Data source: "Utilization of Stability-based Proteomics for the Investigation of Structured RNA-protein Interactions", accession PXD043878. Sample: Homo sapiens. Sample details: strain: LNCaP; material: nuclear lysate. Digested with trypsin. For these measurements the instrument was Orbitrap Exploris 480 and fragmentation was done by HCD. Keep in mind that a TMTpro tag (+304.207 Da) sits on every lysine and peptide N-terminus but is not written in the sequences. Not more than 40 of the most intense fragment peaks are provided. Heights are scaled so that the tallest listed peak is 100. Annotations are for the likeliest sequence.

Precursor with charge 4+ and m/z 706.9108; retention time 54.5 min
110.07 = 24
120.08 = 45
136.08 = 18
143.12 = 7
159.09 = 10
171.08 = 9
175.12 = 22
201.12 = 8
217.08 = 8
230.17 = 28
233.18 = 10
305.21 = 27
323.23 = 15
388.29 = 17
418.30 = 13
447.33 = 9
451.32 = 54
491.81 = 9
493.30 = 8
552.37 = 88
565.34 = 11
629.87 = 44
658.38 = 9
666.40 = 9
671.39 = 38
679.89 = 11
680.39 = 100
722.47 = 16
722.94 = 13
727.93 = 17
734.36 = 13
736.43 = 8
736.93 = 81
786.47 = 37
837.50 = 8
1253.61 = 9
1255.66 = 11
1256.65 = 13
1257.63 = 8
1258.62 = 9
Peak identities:
451.32 y(1)+
552.37 y(2)+
722.47 y(4)+
837.50 y(5)+
491.81 b(4)++
565.34 b(5)++
629.87 b(6)++
680.39 b(7)++
736.93 b(8)++
786.47 b(9)++
671.39 b(7)-H2O++
727.93 b(8)-H2O++
201.12 int VT
217.08 int SE
120.08 immonium F
305.21 cleaved tag
Assignment: KSTGFETLVVTSEDGITK (prob. 99%)
Modified residues: only the fixed ones; Molecular formula: C107[13C]21H213N23[15N]6O40; Theoretical neutral mass: 2823.6051 Da; Precursor error: +3.2 ppm; Explained intensity: 66%; Backbone bonds with an ion: 10 of 17; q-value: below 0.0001; Source protein: Enoyl-CoA delta isomerase 2 (ECI2, O75521); Protein positions: 135-152; Neutral mass: 2823.614 Da